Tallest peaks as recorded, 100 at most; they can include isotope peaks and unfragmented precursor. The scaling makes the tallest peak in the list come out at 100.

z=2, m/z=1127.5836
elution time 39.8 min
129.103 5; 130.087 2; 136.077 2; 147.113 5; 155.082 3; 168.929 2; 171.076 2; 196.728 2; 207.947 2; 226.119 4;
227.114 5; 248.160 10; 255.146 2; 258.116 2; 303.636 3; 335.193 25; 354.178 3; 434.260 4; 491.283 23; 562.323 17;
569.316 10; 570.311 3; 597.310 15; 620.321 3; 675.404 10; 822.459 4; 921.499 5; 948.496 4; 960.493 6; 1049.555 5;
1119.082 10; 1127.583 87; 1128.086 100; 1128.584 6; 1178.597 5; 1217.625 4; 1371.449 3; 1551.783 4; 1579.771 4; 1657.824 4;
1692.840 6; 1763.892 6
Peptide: SRPGAGAPGVAQEQSWLAGVSTK
Certainty: confident
Chemical formula: C97H156N30O32
Monoisotopic mass: 2253.1502 Da
Mass error: +1.1 ppm
Intensity explained: 90%
Bond coverage: 11 of 22
From protein: Astacin-like metalloendopeptidase (ASTL, Q6HA08)
Protein positions: 372-394
Order not shown by the fragments: S1-A7, P8-A11, Q14-W16
Assignments: 147.11: y1 | 248.16: y2 | 335.19: y3 | 434.26: y4 | 491.28: y5 | 562.32: y6 | 675.40: y7 | 597.31: b7 | 921.50: b11 | 1049.56: b12 | 1178.60: b13 | 1579.77: b16 | 1692.84: b17 | 1763.89: b18 | 960.49: b20++ | 129.10: y1-H2O | 130.09: y1-NH3 | 948.50: y20-H2O++ | 227.11: b2-NH3 | 569.32: a7 | 1119.08: parent-NH3++ | 1127.58: parent++ | 155.08: int. PG | 226.12: int. PGA | 354.18: int. PGAGA | 1128.09: parent++ iso1 | 1128.58: parent++ iso2

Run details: The sample originates from Homo sapiens. Proteolysis: trypsin. Fragment ions were generated by HCD.